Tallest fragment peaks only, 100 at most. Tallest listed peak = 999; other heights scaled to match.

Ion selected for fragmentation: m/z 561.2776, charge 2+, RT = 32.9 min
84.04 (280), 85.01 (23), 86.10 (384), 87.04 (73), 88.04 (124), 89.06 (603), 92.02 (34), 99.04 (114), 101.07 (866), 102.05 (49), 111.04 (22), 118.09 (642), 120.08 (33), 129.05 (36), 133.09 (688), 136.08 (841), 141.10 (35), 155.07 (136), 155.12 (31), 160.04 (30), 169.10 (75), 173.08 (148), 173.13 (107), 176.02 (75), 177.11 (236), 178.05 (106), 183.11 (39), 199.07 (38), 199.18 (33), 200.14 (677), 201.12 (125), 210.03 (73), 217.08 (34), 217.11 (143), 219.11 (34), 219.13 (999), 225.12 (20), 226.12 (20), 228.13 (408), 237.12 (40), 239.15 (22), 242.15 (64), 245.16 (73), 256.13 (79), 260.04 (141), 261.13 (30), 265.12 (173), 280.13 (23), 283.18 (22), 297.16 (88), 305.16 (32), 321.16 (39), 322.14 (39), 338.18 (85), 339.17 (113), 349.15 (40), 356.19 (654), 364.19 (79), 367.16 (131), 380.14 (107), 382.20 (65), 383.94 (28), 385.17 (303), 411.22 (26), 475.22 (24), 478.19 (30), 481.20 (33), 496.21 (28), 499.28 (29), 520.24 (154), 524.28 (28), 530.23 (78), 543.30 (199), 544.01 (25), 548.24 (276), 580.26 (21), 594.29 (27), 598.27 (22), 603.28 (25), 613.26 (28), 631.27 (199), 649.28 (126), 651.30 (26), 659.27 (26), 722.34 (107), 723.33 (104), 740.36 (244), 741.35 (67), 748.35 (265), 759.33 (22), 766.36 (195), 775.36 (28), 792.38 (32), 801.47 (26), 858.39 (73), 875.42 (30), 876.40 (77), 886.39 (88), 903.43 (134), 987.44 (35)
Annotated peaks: 118.09: y1 +V, 219.13: y2 +T, 382.20: y3 +Y, 598.27: y5 +SE, 766.36: y7 +PA, 228.13: b2 +NL, 356.19: b3 +Q, 524.28: b5 +PA, 740.36: b7 +SE, 903.43: b8 +Y, 201.12: y2-H2O, 364.19: y3-H2O, 580.26: y5-H2O, 651.30: y6-H2O, 748.35: y7-H2O, 876.40: y8-H2O, 338.18: b3-H2O, 339.17: b3-NH3, 594.29: b6-NH3, 722.34: b7-H2O, 723.33: b7-NH3, 886.39: b8-NH3, 987.44: b9-NH3, 200.14: a2, 875.42: a8, 141.10: PA-CO internal, 169.10: PA internal, 226.12: QP internal, 237.12: YT-CO internal, 242.15: LQ internal, 256.13: PAS internal, 265.12: YT internal, 297.16: QPA internal, 380.14: SEY internal, 385.17: PASE internal, 481.20: SEYT internal, 548.24: PASEY internal, 649.28: PASEYT internal, 84.04: imm. E-H2O, 86.10: imm. L/I, 101.07: imm. Q, 102.05: imm. E, 136.08: imm. Y
Matches:
1. NLQPASEYTV (confident, 99%)
Modifications: none
Intensity explained: 66%
Observed mass: 1120.541 Da
Peptide ends: one end was not made by the enzyme

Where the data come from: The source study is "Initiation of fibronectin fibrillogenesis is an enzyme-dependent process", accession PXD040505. Organism: Homo sapiens. For digestion, trypsin was used. Fragmentation used: HCD.